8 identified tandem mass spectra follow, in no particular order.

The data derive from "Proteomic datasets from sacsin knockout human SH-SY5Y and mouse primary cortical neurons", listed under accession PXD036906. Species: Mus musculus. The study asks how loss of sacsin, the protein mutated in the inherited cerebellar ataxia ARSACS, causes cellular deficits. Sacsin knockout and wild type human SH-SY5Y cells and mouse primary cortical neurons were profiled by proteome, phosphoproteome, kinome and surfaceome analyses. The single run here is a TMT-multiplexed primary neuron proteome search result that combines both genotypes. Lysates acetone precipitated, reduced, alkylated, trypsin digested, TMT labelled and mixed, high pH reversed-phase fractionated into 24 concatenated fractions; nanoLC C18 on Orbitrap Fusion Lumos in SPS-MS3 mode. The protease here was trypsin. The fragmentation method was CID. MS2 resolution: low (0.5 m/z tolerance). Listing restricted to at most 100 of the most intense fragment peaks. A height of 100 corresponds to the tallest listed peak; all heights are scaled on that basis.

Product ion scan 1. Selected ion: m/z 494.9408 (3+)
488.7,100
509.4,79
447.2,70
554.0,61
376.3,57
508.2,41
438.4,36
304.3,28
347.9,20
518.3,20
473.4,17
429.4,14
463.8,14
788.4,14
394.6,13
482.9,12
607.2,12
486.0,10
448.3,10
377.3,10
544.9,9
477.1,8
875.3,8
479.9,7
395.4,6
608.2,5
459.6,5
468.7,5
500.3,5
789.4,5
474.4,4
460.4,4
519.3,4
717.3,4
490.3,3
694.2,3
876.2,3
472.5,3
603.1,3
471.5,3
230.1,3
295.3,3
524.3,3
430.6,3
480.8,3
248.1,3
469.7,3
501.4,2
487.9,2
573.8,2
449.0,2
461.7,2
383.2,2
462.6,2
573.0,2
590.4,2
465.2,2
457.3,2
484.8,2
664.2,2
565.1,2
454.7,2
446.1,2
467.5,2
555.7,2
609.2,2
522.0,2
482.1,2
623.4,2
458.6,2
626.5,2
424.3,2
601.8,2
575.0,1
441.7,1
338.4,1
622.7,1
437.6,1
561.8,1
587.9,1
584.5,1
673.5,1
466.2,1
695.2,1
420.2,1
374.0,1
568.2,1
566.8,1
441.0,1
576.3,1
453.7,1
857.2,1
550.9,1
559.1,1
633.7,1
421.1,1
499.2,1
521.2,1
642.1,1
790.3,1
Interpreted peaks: 376.3: y1+, 447.2: y2+, 607.2: y3+, 304.3: y3++, 694.2: y4+, 347.9: y4++, 383.2: y5++, 717.3: b5+, 788.4: b6+, 394.6: b6++, 875.3: b7+, 438.4: b7++, 518.3: b8++, 554.0: b9++, 509.4: b8-H2O++, 544.9: b9-H2O++, 473.4: a3+, 429.4: b7-H2O++ or y2-H2O+, 488.7: p-H2O+++, 377.3: y1+ isotope, 448.3: y2+ isotope, 608.2: y3+ isotope, 695.2: y4+ isotope, 789.4: b6+ isotope, 876.2: b7+ isotope
Putative peptide: (tmt)-ALSTDASC(cam)AK(tmt) with an M+1 precursor
Probability correct: 99%
Next best: n/a
Backbone bonds with an ion: 5 of 9
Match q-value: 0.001

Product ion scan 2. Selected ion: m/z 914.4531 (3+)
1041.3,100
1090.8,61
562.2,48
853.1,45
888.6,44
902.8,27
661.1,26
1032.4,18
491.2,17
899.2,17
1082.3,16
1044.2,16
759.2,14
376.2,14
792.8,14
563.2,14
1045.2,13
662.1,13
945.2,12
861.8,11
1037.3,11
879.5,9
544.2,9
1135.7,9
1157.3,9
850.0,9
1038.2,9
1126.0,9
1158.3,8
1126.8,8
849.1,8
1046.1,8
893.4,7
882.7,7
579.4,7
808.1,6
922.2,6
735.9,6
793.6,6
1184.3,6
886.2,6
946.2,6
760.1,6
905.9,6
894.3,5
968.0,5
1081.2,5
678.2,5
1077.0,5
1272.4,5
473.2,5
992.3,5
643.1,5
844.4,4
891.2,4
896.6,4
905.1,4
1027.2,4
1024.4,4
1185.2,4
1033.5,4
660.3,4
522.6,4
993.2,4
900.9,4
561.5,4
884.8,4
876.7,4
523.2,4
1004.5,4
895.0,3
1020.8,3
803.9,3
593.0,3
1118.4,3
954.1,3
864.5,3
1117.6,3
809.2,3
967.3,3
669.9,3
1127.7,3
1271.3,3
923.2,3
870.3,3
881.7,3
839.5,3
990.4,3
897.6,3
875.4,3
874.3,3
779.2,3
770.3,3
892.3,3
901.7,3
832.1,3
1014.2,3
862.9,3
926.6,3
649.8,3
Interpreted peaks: 376.2: y1+, 491.2: y2+, 562.2: y3+, 661.1: y4+, 1037.3: y7+, 792.8: y12++, 899.2: y14++, 660.3: b4+, 759.2: b5+, 945.2: b6+, 1044.2: b7+, 1157.3: b8+, 853.1: b13++, 1090.8: b17++, 1126.0: b18++, 544.2: y3-H2O+, 1041.3: y16++ or b16++, 563.2: y3+ isotope, 662.1: y4+ isotope, 760.1: b5+ isotope, 946.2: b6+ isotope, 1038.2: y7+ isotope, 1045.2: b7+ isotope, 1158.3: b8+ isotope
Putative peptide: (tmt)-EEN(deam)GVWVLNDGNFDNFVADK(tmt)
Probability correct: 90%
Next best: n/a
Backbone bonds with an ion: 10 of 19
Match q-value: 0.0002

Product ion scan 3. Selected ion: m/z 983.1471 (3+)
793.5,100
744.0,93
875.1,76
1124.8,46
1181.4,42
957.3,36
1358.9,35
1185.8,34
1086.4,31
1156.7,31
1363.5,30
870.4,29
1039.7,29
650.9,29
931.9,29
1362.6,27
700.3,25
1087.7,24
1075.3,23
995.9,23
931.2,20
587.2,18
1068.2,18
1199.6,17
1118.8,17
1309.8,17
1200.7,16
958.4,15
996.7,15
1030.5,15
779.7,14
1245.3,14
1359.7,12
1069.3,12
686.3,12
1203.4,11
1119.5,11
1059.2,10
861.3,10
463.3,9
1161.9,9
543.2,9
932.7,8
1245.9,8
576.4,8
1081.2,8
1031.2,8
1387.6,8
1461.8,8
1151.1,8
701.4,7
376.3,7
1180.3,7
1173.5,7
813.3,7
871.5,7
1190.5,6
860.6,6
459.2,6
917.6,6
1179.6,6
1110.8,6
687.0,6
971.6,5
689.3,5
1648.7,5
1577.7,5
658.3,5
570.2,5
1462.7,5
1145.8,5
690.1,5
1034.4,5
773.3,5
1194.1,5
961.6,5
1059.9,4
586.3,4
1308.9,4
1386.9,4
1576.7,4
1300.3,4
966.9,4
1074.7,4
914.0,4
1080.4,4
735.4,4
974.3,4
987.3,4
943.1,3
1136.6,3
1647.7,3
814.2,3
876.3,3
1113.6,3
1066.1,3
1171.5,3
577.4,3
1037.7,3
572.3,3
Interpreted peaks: 459.2: y4+, 587.2: y5+, 700.3: y6+, 870.4: y8+, 1086.4: y10+, 1199.6: y11+, 1362.6: y12+, 1461.8: y13+, 1576.7: y14+, 1647.7: y15+, 1087.7: y19++, 1203.4: y21++, 543.2: b3+, 658.3: b4+, 773.3: b5+, 1034.4: b7+, 1171.5: b8+, 650.9: b9++, 686.3: b10++, 744.0: b11++, 793.5: b12++, 875.1: b13++, 931.9: b14++, 995.9: b15++, 1039.7: b16++, 1068.2: b17++, 1124.8: b18++, 1181.4: b19++, 1245.3: b20++, 1308.9: b21++, 1358.9: b22++, 570.2: y5-NH3+, 1030.5: b16-H2O++, 957.3: y9+ or y17++, 701.4: y6+ isotope, 871.5: y8+ isotope, 1200.7: y11+ isotope, 1462.7: y13+ isotope
Putative peptide: (tmt)-VVN(deam)DDC(cam)THEADVYIESGIIQQVGR
Probability correct: 95%
Next best: n/a
Backbone bonds with an ion: 19 of 23
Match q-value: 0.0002

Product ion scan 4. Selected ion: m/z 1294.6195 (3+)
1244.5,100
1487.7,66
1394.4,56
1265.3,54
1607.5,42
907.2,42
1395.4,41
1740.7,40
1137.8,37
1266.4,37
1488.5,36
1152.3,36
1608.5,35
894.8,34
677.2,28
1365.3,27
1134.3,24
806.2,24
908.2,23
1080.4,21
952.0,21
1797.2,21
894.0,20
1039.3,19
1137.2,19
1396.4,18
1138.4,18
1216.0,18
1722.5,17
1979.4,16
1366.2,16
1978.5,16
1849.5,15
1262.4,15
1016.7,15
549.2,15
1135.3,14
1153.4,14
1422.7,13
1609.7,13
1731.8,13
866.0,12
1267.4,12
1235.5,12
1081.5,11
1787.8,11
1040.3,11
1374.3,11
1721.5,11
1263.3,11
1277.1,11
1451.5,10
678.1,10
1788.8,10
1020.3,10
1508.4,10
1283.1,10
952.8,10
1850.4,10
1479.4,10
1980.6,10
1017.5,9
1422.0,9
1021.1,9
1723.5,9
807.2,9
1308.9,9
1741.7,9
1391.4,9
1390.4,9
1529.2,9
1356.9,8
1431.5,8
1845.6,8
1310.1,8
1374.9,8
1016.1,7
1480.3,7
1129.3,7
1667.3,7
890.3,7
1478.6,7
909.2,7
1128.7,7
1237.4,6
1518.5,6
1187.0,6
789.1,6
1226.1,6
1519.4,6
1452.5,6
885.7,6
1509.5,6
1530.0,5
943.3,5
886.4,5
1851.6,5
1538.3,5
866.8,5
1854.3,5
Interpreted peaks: 549.2: y4+, 677.2: y5+, 806.2: y6+, 907.2: y7+, 1020.3: y8+, 1134.3: y9+, 1262.4: y10+, 1390.4: y11+, 1518.5: y12+, 866.0: y14++, 894.8: y15++, 952.0: y16++, 1016.7: y17++, 1080.4: y18++, 1137.8: y19++, 1187.0: y20++, 1244.5: y22++, 1308.9: y23++, 1039.3: b6+, 1152.3: b7+, 1265.3: b8+, 1394.4: b9+, 1451.5: b10+, 1508.4: b11+, 1607.5: b12+, 1721.5: b13+, 1849.5: b14+, 1374.3: b22++, 1431.5: b23++, 1487.7: b24++, 1538.3: b25++, 1740.7: b28++, 1797.2: b29++, 789.1: y6-NH3+, 1529.2: b25-H2O++, 1422.0: y25++ or b23-H2O++, 1787.8: y15+ or b29-H2O++, 678.1: y5+ isotope, 807.2: y6+ isotope, 1040.3: b6+ isotope, 1153.4: b7+ isotope, 1263.3: y10+ isotope, 1266.4: b8+ isotope, 1391.4: y11+ isotope, 1395.4: b9+ isotope, 1452.5: b10+ isotope, 1509.5: b11+ isotope, 1519.4: y12+ isotope, 1608.5: b12+ isotope, 1850.4: b14+ isotope
Putative peptide: (tmt)-QMYQQMLLEGGVNQEDGPDQQQNLTEQFLNR with an M+1 precursor
Probability correct: 85%
Next best: anything else [15%]
Backbone bonds with an ion: 23 of 30
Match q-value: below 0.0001

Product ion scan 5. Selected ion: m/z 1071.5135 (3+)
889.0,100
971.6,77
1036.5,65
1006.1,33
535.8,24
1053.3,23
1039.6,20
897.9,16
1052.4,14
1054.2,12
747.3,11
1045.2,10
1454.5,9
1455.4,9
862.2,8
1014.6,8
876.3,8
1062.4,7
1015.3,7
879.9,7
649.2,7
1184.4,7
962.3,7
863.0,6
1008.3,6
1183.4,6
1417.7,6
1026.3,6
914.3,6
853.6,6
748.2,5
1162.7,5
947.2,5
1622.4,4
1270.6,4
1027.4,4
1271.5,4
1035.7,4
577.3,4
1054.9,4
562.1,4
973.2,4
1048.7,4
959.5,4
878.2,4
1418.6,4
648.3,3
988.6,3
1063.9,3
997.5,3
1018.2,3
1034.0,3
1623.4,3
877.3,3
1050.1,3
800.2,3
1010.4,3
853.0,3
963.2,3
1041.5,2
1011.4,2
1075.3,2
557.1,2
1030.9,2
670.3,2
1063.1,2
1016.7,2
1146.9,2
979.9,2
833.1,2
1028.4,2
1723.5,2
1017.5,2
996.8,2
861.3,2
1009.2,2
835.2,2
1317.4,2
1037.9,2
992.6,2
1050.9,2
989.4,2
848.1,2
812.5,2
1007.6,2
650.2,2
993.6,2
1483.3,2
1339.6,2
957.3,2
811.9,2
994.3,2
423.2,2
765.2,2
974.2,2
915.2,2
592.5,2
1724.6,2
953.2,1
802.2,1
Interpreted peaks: 577.3: y5+, 648.3: y6+, 747.3: y7+, 876.3: y8+, 535.8: y10++, 1270.6: y12+, 1417.7: y13+, 562.1: b3+, 649.2: b4+, 1454.5: b11+, 1622.4: b13+, 1723.5: b14+, 862.2: b14++, 897.9: b15++, 971.6: b16++, 1052.4: y10-H2O+, 1053.3: y10-NH3+, 889.0: b15-H2O++, 1006.1: b17-H2O++, 1036.5: a8+, 650.2: b4+ isotope, 748.2: y7+ isotope, 877.3: y8+ isotope, 1054.2: y10-NH3+ isotope, 1271.5: y12+ isotope, 1418.6: y13+ isotope, 1455.4: b11+ isotope, 1623.4: b13+ isotope, 1724.6: b14+ isotope
Putative peptide: (tmt)-FGQSPSC(cam)AC(cam)DDPATAFSLPPEVATSTLR with an M+1 precursor
Probability correct: 99%
Next best: n/a
Backbone bonds with an ion: 12 of 27
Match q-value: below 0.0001

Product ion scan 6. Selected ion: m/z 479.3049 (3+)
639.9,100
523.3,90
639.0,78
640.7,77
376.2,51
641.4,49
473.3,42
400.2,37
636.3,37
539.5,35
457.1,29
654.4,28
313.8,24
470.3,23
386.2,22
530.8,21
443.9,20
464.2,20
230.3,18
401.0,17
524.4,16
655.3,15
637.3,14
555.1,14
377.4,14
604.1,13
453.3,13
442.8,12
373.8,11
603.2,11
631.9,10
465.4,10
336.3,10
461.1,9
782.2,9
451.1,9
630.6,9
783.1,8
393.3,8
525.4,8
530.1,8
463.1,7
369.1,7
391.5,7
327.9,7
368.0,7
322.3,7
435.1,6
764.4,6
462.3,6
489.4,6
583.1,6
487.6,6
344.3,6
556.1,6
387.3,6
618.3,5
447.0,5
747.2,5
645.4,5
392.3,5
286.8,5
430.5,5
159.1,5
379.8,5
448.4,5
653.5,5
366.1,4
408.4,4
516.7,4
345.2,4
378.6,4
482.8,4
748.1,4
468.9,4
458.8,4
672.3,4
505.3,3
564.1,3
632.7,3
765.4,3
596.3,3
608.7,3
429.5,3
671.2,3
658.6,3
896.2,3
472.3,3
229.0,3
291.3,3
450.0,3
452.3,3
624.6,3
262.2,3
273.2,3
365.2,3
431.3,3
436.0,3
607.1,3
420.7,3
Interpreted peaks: 376.2: y1+, 523.3: y2+, 636.3: y3+, 764.4: y4+, 386.2: b1+, 336.3: b3++, 400.2: b4++, 457.1: b5++, 530.8: b6++, 654.4: b3-NH3+, 473.3: p-H2O+++, 159.1: W immonium, 377.4: y1+ isotope, 387.3: b1+ isotope, 524.4: y2+ isotope, 637.3: y3+ isotope, 655.3: b3-NH3+ isotope, 765.4: y4+ isotope
Putative peptide: (tmt)-RWVQLFK(tmt) with an M+1 precursor
Probability correct: 98%
Next best: n/a
Backbone bonds with an ion: 5 of 6
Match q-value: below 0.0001

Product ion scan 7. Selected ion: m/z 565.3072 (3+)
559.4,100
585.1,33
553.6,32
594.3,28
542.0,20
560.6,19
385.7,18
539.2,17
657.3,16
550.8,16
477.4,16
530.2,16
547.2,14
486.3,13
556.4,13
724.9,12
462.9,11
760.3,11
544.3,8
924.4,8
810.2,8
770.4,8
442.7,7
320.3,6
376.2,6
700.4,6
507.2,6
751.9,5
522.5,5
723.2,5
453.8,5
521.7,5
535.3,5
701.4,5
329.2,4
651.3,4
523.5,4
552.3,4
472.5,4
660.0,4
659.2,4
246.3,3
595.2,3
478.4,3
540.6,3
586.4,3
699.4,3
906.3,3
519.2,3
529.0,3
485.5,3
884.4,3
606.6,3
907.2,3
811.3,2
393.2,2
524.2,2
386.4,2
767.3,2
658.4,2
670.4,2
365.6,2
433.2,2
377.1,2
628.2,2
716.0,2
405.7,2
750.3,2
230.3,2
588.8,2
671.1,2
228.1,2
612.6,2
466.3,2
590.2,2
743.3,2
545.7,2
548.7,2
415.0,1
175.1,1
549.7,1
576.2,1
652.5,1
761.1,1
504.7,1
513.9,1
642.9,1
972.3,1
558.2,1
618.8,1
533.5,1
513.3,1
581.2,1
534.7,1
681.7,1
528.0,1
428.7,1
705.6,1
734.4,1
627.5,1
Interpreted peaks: 393.2: y3+, 507.2: y4+, 723.2: y6+, 810.2: y7+, 924.4: y8+, 462.9: y8++, 519.2: y9++, 586.4: b4+, 657.3: b5+, 770.4: b6+, 385.7: b6++, 884.4: b7+, 442.7: b7++, 486.3: b8++, 550.8: b9++, 651.3: b11++, 724.9: b12++, 760.3: b13++, 906.3: y8-H2O+, 477.4: b8-H2O++, 542.0: b9-H2O++, 585.1: b10-H2O++, 594.3: y5+ or b10++, 559.4: p-H2O+++, 658.4: b5+ isotope, 811.3: y7+ isotope
Putative peptide: (tmt)-AAITALNSESNFAR
Probability correct: 99%
Next best: n/a
Backbone bonds with an ion: 10 of 13
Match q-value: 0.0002

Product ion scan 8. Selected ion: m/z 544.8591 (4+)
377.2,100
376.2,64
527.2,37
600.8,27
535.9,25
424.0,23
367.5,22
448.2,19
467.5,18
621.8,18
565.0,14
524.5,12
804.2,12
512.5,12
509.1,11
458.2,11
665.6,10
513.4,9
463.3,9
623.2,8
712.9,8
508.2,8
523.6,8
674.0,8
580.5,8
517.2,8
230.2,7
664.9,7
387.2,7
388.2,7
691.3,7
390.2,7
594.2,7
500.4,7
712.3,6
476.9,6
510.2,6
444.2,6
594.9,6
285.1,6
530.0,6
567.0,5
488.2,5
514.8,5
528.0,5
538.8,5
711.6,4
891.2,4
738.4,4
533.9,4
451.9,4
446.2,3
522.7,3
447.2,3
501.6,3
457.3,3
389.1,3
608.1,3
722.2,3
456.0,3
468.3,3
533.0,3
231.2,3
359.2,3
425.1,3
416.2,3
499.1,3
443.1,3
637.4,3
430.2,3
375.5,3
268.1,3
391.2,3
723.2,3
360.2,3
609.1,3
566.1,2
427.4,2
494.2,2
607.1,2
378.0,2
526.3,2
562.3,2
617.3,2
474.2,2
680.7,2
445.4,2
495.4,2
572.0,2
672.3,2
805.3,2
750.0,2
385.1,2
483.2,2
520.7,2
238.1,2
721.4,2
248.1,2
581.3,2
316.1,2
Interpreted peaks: 376.2: y1+, 367.5: y2++, 424.0: y3++, 467.5: y4++, 617.3: b4+, 508.2: b8++, 565.0: b9++, 621.8: b10++
Putative peptide: (tmt)-TTQGLTALLLSLK(tmt)K(tmt) with an M+2 precursor
Probability correct: 99%
Next best: n/a
Backbone bonds with an ion: 7 of 13
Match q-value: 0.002